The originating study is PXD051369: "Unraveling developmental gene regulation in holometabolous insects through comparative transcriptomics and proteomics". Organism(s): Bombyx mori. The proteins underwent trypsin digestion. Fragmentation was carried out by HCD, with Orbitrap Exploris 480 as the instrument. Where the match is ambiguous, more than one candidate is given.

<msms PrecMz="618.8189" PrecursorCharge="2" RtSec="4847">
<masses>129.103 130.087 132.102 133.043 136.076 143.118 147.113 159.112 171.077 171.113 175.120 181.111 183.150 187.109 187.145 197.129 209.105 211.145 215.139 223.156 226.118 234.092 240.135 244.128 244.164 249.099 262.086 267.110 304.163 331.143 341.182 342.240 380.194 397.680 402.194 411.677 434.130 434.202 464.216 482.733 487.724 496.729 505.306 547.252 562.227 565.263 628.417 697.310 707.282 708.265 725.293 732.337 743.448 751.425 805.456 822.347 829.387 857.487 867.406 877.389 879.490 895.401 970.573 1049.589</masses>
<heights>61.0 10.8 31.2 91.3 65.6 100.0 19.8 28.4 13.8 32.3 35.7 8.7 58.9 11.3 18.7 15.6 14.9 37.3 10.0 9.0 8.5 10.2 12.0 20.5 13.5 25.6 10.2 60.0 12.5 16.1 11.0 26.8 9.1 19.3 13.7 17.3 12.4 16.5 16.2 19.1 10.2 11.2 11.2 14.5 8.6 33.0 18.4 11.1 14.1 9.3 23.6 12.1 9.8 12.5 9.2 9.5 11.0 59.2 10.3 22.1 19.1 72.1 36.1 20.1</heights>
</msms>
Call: GLC[Carbamidomethyl]TGDKYPIL
Confidence: 0.99
Modifications: carbamidomethylation on C3
Formula: C55H89N13O17S
Monoisotopic mass: 1235.6220 Da
Share of listed intensity explained: 36%
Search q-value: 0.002
Cleavage: one end was not made by the enzyme
Order taken from the database: G1-L2, G5-K7
Annotated peaks:
y1 132.102
imm. C(cam) 133.043
imm. Y 136.076
a2 143.118
b2 171.113
b3 331.143
y3 342.240
int. GDKY 464.216
b9-18^2 487.724
b9^2 496.729
y4 505.306
b7 732.337
y7 805.456
a8 867.406
b8-18 877.389
b8 895.401